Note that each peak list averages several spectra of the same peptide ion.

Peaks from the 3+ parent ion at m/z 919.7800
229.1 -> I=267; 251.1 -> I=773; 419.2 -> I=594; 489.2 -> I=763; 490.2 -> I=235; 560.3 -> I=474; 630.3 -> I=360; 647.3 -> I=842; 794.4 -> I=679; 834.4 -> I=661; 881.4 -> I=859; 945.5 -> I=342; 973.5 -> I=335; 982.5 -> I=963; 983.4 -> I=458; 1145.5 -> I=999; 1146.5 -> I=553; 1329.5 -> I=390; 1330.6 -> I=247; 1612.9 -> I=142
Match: SYITGYQASKDDLAVYTSFSAAPSSK (prob. 0.90)
PTMs: none
Elemental formula: C123H185N29O43
Bond coverage: 9 of 25
Order taken from the database: S1-Y2, I3-D12, L13-V15, A22-K26
Peak annotations:
229.1 -> I=267 "n/a"; 251.1 -> I=773 "b2"; 419.2 -> I=594 "n/a"; 489.2 -> I=763 "y5"; 490.2 -> I=235 "y5 iso1"; 560.3 -> I=474 "y6"; 630.3 -> I=360 "y7-NH3"; 647.3 -> I=842 "y7"; 794.4 -> I=679 "y8"; 834.4 -> I=661 "n/a"; 881.4 -> I=859 "y9"; 945.5 -> I=342 "n/a"; 973.5 -> I=335 "y19++ or b18-H2O++"; 982.5 -> I=963 "y10"; 983.4 -> I=458 "y10 iso1"; 1145.5 -> I=999 "y11"; 1146.5 -> I=553 "y11 iso1"; 1329.5 -> I=390 "b12"; 1330.6 -> I=247 "b12 iso1"; 1612.9 -> I=142 "b15"

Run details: The sample analysed here came from Zea mays. Spectra were acquired by HCD fragmentation. Fragment tolerance: 0.5 m/z.